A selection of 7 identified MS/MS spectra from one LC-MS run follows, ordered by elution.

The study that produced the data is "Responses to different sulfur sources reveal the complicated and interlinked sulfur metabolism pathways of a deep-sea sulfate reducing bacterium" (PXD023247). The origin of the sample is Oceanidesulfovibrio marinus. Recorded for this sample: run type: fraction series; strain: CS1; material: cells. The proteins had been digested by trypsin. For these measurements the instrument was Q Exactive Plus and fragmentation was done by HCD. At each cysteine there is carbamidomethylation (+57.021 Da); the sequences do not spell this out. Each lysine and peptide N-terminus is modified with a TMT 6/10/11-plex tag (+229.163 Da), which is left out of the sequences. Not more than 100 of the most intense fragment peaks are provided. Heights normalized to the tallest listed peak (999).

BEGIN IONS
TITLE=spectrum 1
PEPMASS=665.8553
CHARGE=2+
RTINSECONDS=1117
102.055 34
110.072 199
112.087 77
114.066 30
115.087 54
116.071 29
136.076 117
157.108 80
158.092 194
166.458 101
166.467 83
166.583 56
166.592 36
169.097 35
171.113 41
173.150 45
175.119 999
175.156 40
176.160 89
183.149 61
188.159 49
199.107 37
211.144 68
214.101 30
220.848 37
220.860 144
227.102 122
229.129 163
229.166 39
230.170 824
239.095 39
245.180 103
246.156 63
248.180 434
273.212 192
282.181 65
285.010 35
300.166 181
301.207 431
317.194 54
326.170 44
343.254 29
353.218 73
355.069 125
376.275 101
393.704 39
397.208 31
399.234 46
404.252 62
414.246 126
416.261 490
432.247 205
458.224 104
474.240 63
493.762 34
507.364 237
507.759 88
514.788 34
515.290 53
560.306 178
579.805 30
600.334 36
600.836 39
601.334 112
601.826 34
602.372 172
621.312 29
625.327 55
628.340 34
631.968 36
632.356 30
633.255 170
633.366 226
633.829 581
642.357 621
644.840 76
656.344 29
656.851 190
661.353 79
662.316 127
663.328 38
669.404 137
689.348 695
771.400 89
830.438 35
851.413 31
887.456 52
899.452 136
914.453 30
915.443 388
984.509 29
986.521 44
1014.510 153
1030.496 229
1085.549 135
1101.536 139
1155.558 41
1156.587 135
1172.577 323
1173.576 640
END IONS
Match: AMQEPEVAAR
Est. probability: 0.99
Observed mass: 1329.696 Da
Peak identities:
102.055 E immonium
112.087 R-NH3 immonium
157.108 y1-H2O
158.092 y1-NH3
171.113 internal VA
175.119 y1
199.107 internal EP-CO
227.102 internal EP
229.129 y2-NH3
230.170 tag ion
246.156 y2
273.212 a1
300.166 y3-NH3
301.207 b1
317.194 y3
326.170 internal PEV
397.208 internal PEVA
399.234 y4-NH3
404.252 a2
416.261 y4
432.247 b2
560.306 b3
625.327 y6-NH3
642.357 y6
656.851 parent-H2O 2+
661.353 a4
689.348 b4
771.400 y7
899.452 y8
915.443 b6
986.521 a7
1014.510 b7
1030.496 y9
1085.549 b8
1156.587 b9

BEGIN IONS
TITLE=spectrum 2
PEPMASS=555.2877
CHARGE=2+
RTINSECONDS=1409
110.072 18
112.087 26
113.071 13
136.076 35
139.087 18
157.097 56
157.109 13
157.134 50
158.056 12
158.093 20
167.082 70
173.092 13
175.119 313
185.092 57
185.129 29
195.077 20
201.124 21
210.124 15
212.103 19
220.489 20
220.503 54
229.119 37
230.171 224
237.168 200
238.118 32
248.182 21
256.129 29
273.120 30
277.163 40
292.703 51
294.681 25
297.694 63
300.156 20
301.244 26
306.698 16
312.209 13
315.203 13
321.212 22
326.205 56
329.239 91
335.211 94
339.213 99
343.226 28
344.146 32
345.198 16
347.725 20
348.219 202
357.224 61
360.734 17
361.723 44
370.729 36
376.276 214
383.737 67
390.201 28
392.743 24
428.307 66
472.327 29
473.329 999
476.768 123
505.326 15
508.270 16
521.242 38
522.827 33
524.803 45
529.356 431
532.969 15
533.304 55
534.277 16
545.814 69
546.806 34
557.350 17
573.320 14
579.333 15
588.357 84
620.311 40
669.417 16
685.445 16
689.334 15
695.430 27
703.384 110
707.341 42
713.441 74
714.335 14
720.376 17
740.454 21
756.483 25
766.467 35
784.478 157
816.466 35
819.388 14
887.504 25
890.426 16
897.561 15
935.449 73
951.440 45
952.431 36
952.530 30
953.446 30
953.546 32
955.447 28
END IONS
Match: CMVSLDR
Est. probability: 0.90
Taxon: Oceanidesulfovibrio marinus
Observed mass: 1108.561 Da
Peak identities:
112.087 R-NH3 immonium
157.109 y1-H2O
158.093 y1-NH3
175.119 y1
230.171 tag ion
273.120 y2-NH3
390.201 b1
521.242 b2
620.311 b3
689.334 b4-H2O
707.341 b4
720.376 y6
935.449 b6

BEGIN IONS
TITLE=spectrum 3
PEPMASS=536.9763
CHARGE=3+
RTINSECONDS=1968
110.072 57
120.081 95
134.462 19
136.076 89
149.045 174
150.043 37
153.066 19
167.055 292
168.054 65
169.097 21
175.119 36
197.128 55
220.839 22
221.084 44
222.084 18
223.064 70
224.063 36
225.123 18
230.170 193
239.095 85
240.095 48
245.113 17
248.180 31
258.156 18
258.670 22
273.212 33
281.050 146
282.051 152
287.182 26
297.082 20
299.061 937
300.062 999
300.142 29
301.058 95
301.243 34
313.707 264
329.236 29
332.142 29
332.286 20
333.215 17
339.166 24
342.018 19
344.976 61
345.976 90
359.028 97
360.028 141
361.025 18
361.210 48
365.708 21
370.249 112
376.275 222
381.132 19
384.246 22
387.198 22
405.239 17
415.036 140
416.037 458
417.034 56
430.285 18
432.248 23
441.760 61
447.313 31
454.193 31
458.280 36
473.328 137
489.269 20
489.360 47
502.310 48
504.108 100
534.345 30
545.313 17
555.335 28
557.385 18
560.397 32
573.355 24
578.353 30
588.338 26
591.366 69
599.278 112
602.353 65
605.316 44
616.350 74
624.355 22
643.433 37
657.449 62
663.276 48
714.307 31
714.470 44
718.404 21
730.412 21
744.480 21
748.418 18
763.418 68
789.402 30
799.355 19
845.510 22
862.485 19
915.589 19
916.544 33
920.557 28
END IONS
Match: EPVSM[Oxidation]YPALK
Est. probability: 0.90
Taxon: Oceanidesulfovibrio marinus
Observed mass: 1607.907 Da
Peak identities:
136.076 Y immonium
230.170 tag ion
376.275 y1
489.360 y2
555.335 b3
560.397 y3
624.355 b4-H2O
657.449 y4
789.402 b5

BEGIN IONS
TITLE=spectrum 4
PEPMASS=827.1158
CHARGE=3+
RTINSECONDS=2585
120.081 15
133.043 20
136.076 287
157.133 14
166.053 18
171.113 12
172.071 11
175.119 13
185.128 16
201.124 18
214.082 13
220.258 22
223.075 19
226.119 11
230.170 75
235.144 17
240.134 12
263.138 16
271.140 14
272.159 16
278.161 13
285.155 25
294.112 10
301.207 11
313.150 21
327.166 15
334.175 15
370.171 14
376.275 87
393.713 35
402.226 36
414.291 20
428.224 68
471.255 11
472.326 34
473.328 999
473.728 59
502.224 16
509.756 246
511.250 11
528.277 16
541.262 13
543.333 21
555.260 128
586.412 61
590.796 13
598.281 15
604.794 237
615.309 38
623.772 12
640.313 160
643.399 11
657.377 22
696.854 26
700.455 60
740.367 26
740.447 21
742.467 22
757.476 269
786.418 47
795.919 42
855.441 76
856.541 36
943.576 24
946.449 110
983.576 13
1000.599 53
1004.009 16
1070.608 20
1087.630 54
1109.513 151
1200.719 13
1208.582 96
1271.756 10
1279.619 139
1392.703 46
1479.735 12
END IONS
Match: AIENECYVAISGSVGNIPK
Est. probability: 0.99
Observed mass: 2478.326 Da
Peak identities:
133.043 C(cam) immonium
136.076 Y immonium
157.133 internal AI-CO
171.113 internal VA
172.071 internal GN
185.128 internal AI
201.124 internal IS
230.170 tag ion
235.144 internal YV-CO
263.138 internal YV
271.140 internal VGN
272.159 internal AIS
285.155 internal GNI
301.207 b1
334.175 internal YVA
376.275 y1
414.291 b2
473.328 y2
543.333 b3
586.412 y3
657.377 b4
700.455 y4
740.447 y5-NH3
757.476 y5
786.418 b5
856.541 y6
943.576 y7
946.449 b6
983.576 y8-NH3
1000.599 y8
1070.608 y9-NH3
1087.630 y9
1109.513 b7
1200.719 y10
1208.582 b8
1271.756 y11
1279.619 b9
1392.703 b10
1479.735 b11

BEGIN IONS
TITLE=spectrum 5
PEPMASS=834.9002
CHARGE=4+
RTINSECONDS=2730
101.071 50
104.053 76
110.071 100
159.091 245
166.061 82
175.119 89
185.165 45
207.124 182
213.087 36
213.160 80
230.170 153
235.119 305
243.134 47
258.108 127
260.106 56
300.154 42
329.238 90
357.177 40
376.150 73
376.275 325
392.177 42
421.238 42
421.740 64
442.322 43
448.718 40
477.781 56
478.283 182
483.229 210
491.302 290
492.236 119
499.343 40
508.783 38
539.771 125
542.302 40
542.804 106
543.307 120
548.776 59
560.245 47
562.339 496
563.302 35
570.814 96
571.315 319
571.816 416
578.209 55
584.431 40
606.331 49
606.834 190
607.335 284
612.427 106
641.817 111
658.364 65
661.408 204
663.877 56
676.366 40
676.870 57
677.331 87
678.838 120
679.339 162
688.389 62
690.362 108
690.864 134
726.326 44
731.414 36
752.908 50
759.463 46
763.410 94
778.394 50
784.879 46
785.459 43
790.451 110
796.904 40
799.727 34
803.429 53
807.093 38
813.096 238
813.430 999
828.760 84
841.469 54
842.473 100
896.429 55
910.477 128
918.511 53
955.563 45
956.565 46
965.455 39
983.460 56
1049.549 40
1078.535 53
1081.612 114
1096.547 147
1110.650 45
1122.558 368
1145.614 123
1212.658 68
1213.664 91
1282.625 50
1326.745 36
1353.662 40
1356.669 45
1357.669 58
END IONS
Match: HEDDGLSLWAQSPYDSDAAMQEVADK
Est. probability: 0.99
Taxon: Oceanidesulfovibrio marinus
Observed mass: 3335.572 Da
Peak identities:
101.071 Q immonium
104.053 M immonium
110.071 H immonium
159.091 W immonium
230.170 tag ion
258.108 internal DAA
300.154 internal EVA
357.177 internal QEV
376.150 internal PYD
376.275 y1
392.177 b5 2+
448.718 b6 2+
483.229 b7-H2O 2+
491.302 y2
492.236 b7 2+
539.771 b8-H2O 2+
548.776 b8 2+
562.339 y3
578.209 internal PYDSD
641.817 b9 2+
661.408 y4
677.331 b10 2+
726.326 b4
784.879 b12 2+
790.451 y5
896.429 b6
918.511 y6
965.455 b7-H2O
983.460 b7
1049.549 y7
1078.535 b8-H2O
1096.547 b8
1282.625 b9
1353.662 b10
Another precursor seems to contribute: VLGIM[Oxidation]QEEPHPDFPGVSTFR [z=3] - y1 175.119, b2 442.322, b3 499.343, b4 612.427, b5 759.463, y7 763.410, y8 910.477, y10 1122.558, b8 1145.614, y12 1356.669

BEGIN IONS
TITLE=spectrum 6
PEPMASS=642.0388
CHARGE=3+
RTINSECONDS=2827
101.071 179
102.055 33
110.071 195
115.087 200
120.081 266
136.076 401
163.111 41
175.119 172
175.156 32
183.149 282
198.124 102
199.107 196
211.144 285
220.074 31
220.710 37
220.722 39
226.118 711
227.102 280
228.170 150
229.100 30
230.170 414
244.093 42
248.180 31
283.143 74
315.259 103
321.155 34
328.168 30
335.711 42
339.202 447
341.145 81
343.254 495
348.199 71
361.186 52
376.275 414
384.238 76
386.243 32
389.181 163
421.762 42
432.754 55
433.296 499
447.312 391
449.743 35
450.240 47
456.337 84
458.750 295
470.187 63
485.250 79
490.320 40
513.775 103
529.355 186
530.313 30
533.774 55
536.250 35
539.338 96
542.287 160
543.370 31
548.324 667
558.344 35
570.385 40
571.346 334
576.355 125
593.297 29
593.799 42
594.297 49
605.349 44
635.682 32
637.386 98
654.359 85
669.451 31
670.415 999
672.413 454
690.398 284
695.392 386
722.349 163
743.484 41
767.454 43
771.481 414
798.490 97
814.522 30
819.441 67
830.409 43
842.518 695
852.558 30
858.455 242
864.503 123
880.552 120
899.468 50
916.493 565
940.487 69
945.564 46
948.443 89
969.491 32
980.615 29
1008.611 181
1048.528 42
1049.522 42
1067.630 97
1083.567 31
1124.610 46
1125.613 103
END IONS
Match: LPMVPLQPENEAK
Est. probability: 0.99
Taxon: Oceanidesulfovibrio marinus
Observed mass: 1923.095 Da
Peak identities:
101.071 Q immonium
102.055 E immonium
230.170 tag ion
315.259 a1
328.168 internal PMV
339.202 internal PLQ
341.145 internal PEN
343.254 b1
376.275 y1
447.312 y2
449.743 y6-H2O 2+
450.240 y6-NH3 2+
458.750 y6 2+
470.187 internal PENE
513.775 y7-H2O 2+
558.344 y3-H2O
571.346 b3
576.355 y3
670.415 b4
690.398 y4
819.441 y5
852.558 a6
880.552 b6
899.468 y6-NH3
916.493 y6
980.615 a7
1008.611 b7
Another precursor seems to contribute: LGGLVEFYR [z=2] - y1 175.119, y3 485.250, b4 570.385, b5 669.451, b6 798.490, y8 940.487, b7 945.564

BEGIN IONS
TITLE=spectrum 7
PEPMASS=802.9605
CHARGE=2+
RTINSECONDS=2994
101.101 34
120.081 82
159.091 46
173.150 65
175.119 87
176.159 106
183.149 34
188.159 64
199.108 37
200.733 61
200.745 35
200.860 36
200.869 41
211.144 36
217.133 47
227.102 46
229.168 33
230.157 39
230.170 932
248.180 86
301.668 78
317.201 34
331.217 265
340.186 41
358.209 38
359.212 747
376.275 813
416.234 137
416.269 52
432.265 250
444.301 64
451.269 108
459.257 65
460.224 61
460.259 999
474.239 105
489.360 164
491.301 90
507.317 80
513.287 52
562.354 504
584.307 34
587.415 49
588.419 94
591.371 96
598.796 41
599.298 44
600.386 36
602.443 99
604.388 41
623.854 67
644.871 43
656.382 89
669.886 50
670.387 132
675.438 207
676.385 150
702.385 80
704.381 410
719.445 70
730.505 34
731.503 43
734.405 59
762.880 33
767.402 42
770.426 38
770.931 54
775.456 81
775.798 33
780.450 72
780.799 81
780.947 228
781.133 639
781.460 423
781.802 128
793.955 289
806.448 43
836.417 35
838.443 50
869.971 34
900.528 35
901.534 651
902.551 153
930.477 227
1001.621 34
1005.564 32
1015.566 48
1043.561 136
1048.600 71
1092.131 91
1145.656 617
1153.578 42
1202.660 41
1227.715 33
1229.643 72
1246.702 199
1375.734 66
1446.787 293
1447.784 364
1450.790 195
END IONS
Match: ETPFPEIWK
Est. probability: 0.99
Taxon: Oceanidesulfovibrio marinus
Observed mass: 1603.906 Da
Peak identities:
120.081 F immonium
159.091 W immonium
199.108 internal TP
227.102 internal PE
230.170 tag ion
331.217 a1
340.186 internal PEI
359.212 b1
376.275 y1
432.265 a2
451.269 y5 2+
460.259 b2
562.354 y2
584.307 internal PFPEI
623.854 y8 2+
675.438 y3
676.385 a4
704.381 b4
793.955 parent-H2O 2+
901.534 y5
930.477 b6
1015.566 a7
1043.561 b7
1048.600 y6
1145.656 y7
1229.643 b8
1246.702 y8